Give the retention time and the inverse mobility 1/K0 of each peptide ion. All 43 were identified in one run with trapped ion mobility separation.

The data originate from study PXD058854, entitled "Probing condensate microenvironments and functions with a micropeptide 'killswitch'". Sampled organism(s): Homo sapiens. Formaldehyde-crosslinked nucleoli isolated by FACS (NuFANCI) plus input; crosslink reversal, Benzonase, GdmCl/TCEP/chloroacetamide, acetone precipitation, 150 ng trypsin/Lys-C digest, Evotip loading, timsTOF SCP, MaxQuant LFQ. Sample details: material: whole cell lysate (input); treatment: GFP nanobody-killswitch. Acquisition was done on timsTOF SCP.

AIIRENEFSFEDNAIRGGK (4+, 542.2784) RT 34.0 min; 1/K0 = 0.817
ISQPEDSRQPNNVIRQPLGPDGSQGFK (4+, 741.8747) RT 28.9 min; 1/K0 = 1.005
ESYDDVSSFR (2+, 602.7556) RT 24.4 min; 1/K0 = 0.911
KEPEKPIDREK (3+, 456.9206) RT 10.6 min; 1/K0 = 0.754
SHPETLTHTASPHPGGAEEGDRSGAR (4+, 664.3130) RT 12.0 min; 1/K0 = 0.966
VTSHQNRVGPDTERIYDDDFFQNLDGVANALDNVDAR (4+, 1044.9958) RT 52.7 min; 1/K0 = 0.971
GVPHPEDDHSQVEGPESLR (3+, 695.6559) RT 20.9 min; 1/K0 = 0.869
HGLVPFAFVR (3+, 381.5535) RT 42.7 min; 1/K0 = 0.774
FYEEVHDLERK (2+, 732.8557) RT 21.3 min; 1/K0 = 1.021
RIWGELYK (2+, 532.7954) RT 27.4 min; 1/K0 = 0.876
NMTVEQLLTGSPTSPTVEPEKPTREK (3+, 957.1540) RT 39.4 min; 1/K0 = 1.071
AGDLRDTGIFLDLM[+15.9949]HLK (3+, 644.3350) RT 45.9 min; 1/K0 = 0.931
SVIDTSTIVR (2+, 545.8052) RT 29.8 min; 1/K0 = 0.868
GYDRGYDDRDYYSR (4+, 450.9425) RT 15.9 min; 1/K0 = 0.764
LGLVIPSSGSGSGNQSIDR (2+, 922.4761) RT 36.0 min; 1/K0 = 1.122
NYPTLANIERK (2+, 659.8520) RT 27.1 min; 1/K0 = 0.981
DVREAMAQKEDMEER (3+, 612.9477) RT 18.4 min; 1/K0 = 0.871
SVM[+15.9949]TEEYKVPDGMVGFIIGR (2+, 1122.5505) RT 48.7 min; 1/K0 = 1.273
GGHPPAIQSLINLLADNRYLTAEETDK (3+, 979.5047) RT 58.4 min; 1/K0 = 1.163
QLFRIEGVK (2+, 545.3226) RT 30.4 min; 1/K0 = 0.887
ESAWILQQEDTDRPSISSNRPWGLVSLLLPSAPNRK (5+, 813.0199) RT 57.0 min; 1/K0 = 1.048
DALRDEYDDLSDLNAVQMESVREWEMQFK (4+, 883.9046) RT 57.1 min; 1/K0 = 1.027
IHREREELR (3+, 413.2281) RT 10.6 min; 1/K0 = 0.716
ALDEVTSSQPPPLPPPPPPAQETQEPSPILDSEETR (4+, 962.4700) RT 43.3 min; 1/K0 = 1.001
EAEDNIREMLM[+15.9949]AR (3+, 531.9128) RT 34.0 min; 1/K0 = 0.816
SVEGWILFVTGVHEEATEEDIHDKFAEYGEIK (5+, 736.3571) RT 57.3 min; 1/K0 = 0.973
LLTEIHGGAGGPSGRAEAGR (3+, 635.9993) RT 18.4 min; 1/K0 = 0.899
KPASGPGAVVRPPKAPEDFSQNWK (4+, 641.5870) RT 30.0 min; 1/K0 = 0.954
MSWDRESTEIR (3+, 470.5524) RT 23.6 min; 1/K0 = 0.766
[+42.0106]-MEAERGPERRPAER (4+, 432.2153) RT 12.8 min; 1/K0 = 0.748
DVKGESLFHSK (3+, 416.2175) RT 18.5 min; 1/K0 = 0.735
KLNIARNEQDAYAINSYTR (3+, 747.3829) RT 26.9 min; 1/K0 = 0.940
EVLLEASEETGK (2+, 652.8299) RT 25.5 min; 1/K0 = 0.951
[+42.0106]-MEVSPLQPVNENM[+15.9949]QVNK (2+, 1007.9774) RT 44.0 min; 1/K0 = 1.181
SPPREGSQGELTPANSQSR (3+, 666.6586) RT 13.6 min; 1/K0 = 0.854
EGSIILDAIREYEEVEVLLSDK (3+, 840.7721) RT 63.7 min; 1/K0 = 1.065
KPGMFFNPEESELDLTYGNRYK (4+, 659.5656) RT 41.4 min; 1/K0 = 0.916
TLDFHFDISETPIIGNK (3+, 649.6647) RT 50.3 min; 1/K0 = 0.845
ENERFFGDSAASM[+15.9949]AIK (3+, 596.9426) RT 28.5 min; 1/K0 = 0.883
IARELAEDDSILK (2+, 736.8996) RT 28.7 min; 1/K0 = 1.030
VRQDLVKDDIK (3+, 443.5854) RT 16.6 min; 1/K0 = 0.808
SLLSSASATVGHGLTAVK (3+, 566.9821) RT 39.9 min; 1/K0 = 0.878
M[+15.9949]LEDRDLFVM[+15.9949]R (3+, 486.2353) RT 28.6 min; 1/K0 = 0.743